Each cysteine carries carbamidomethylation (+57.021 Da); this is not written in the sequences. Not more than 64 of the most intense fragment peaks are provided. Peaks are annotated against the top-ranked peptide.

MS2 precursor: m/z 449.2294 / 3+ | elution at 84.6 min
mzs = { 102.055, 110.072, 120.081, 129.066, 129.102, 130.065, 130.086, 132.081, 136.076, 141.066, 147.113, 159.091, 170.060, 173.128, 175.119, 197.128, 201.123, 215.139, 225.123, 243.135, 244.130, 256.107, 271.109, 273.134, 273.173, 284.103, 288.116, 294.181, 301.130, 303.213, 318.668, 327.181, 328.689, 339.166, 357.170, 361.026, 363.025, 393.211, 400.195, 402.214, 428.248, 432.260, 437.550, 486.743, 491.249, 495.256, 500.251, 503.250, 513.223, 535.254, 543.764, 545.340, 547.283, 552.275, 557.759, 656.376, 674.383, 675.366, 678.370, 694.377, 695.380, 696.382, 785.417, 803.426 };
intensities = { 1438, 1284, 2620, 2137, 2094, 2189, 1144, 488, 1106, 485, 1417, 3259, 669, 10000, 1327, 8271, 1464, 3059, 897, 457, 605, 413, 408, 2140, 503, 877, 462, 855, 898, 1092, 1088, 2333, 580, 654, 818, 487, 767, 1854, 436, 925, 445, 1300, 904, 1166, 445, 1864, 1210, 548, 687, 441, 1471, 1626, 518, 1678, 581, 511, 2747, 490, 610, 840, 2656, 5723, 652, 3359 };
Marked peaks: 147.11 = y1+ +K; 303.21 = y2+ +R; 432.26 = y3+ +E; 545.34 = y4+ +L; 273.17 = y4++; 674.38 = y5+ +E; 803.43 = y6+ +E; 402.21 = y6++; 495.26 = y7++ +W; 552.28 = y8++ +N; 243.14 = b2+ +EI; 129.10 = y1-H2O+; 130.09 = y1-NH3+; 656.38 = y5-H2O+; 328.69 = y5-H2O++; 785.42 = y6-H2O+; 393.21 = y6-H2O++; 486.74 = y7-NH3++; 543.76 = y8-NH3++; 225.12 = b2-H2O+; 339.17 = b3-H2O+; 102.06 = a1+; 215.14 = a2+; 159.09 = imm(W)
Proposed sequence: EINWEELERK
Confidence: high
Mods: none; Precursor mass error: -0.7 ppm; Protein: Protein kinase C theta type (Prkcq, Q02111); Residues: 636-645; Precursor neutral mass: 1344.666 Da

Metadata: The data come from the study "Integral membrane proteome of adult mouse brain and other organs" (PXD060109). Organism of origin: Mus musculus. Digested with trypsin.